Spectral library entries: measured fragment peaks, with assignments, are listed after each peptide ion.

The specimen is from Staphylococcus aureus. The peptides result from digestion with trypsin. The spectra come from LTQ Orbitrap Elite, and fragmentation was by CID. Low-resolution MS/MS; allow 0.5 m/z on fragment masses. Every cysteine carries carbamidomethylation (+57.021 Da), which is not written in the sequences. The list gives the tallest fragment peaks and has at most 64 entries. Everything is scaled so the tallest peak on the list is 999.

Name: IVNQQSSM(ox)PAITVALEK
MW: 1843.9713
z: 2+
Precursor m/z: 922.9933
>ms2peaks
{348.20, 182}; {446.93, 182}; {449.18, 211}; {460.37, 409} y4; {474.33, 171}; {559.30, 223} y5; {576.19, 323}; {577.35, 527}
{639.61, 185}; {660.53, 544} y6; {686.92, 375}; {695.88, 187} y13^2; {712.49, 229}; {713.71, 423}; {738.47, 193}; {739.38, 195} b7-18
{751.57, 494}; {760.47, 209}; {763.75, 212}; {773.47, 191} y7; {801.69, 508}; {817.57, 818}; {825.51, 290}; {826.79, 332}
{829.61, 192}; {832.02, 185}; {832.98, 290}; {835.60, 185}; {851.70, 416}; {857.89, 235}; {859.45, 319}; {860.08, 250}
{862.70, 341}; {869.30, 231}; {879.51, 578}; {880.34, 206}; {882.76, 271}; {890.23, 338}; {891.03, 999}; {893.69, 586}
{899.88, 201}; {900.71, 250}; {901.49, 643}; {902.12, 176}; {904.50, 203} b8; {905.49, 759}; {906.55, 424}; {907.18, 211}
{913.96, 415} precursor-18^2; {915.03, 342}; {940.97, 221}; {941.68, 507} y9; {960.05, 187}; {1044.67, 182}; {1088.68, 199} y10; {1185.65, 295} b11
{1186.96, 176}; {1262.88, 831} y12; {1285.64, 263}; {1386.17, 175}; {1518.84, 339} y14; {1552.94, 171} b15-17; {1751.89, 262}; {1783.74, 215}
$$$$
Reliability: secure

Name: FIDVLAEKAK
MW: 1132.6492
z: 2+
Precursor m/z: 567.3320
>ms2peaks
{218.13, 27} y2; {233.09, 192} a2; {234.17, 20}; {261.15, 124} b2; {328.25, 37} y3-18; {346.30, 79} y3; {376.20, 231} b3; {377.24, 34} b3 isotope
{380.04, 20}; {423.47, 21}; {428.34, 23}; {430.27, 21}; {437.43, 127} y8^2; {447.24, 85} a4; {448.32, 25}; {453.16, 32}
{457.44, 25}; {470.63, 25}; {471.54, 23}; {473.64, 34}; {475.22, 210} b4 or y4; {476.31, 41}; {490.67, 21}; {491.93, 22}
{493.19, 24}; {493.93, 101} y9^2; {500.85, 27}; {505.26, 37}; {507.48, 50}; {509.43, 23}; {521.13, 24}; {522.13, 29}
{523.20, 29}; {528.34, 36} y5-18; {530.61, 20}; {531.32, 58}; {532.09, 28}; {536.47, 36}; {538.93, 32}; {539.97, 31}
{543.49, 33}; {544.81, 58}; {546.33, 351} y5; {547.46, 75} y5 isotope; {548.63, 74}; {549.51, 223}; {550.50, 118}; {552.22, 33}
{558.05, 94}; {558.93, 57}; {588.44, 59} b5; {659.39, 576} y6; {660.38, 146} y6 isotope; {758.50, 192} y7; {759.58, 91} y7 isotope; {788.50, 65} b7
{855.64, 44}; {856.52, 23}; {873.51, 999} y8; {874.51, 376} y8 isotope; {987.63, 43} b9; {988.81, 32} b9 isotope; {1005.65, 24}; {1006.64, 20}
$$$$
Reliability: secure